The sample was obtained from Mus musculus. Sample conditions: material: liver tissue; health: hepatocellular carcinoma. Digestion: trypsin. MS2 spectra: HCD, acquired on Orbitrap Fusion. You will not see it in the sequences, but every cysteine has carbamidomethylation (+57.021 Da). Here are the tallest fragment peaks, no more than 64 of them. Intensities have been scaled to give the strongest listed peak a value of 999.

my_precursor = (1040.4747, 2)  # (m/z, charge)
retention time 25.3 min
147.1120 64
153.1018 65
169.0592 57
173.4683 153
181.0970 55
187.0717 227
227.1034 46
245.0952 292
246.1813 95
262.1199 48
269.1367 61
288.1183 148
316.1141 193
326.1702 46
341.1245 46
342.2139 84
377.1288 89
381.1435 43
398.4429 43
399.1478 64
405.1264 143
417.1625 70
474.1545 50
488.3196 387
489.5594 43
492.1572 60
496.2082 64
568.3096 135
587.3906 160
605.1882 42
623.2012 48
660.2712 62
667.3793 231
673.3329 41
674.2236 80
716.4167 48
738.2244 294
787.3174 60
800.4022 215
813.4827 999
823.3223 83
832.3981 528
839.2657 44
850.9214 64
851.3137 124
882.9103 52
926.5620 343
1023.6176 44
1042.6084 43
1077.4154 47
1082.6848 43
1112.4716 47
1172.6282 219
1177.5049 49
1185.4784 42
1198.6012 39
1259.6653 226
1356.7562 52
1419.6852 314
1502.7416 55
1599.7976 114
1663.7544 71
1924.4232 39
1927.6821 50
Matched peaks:
813.4827 → y6
832.3981 → y13(2+)
488.3196 → y3
926.5620 → y7
1419.6852 → y11
738.2244 → internal-PM[+15.9949]CSMD
245.0952 → internal-PM[+15.9949]
667.3793 → internal-PEVK[+114.0429]V
187.0717 → b2
1259.6653 → y10
1172.6282 → y9
800.4022 → y13-CH4SO(2+)
316.1141 → b3
587.3906 → y4
288.1183 → a3
405.1264 → internal-PM[+15.9949]C
568.3096 → internal-PEVK[+114.0429]
246.1813 → y2
342.2139 → internal-VK[+114.0429]
1663.7544 → y13
417.1625 → b4
496.2082 → b5-H2O
147.1120 → y1
850.9214 → y14-CH4SO(2+)
399.1478 → b4-H2O
492.1572 → internal-PM[+15.9949]CS
169.0592 → b2-H2O
1502.7416 → y12-CH4SO
882.9103 → y14(2+)
623.2012 → internal-PM[+15.9949]CSM
716.4167 → y5
326.1702 → internal-DLP
227.1034 → internal-PE
Peptide matches:
  [+42.0106]-SGETPM[+15.9949]CSMDLPEVK[+114.0429]VK (prob. 99%)
Mods: acetylation on the N-terminus, oxidation on M6 and a diglycine remnant of ubiquitin on K15
Chemical formula: C85H142N22O32S3
Bonds covered: 13 of 16
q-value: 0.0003
Protein match: Aquaporin-8 (Aqp8, A0A0X1KG59)
Residues: 2-18
Species: Mus musculus
Precursor neutral mass: 2078.935 Da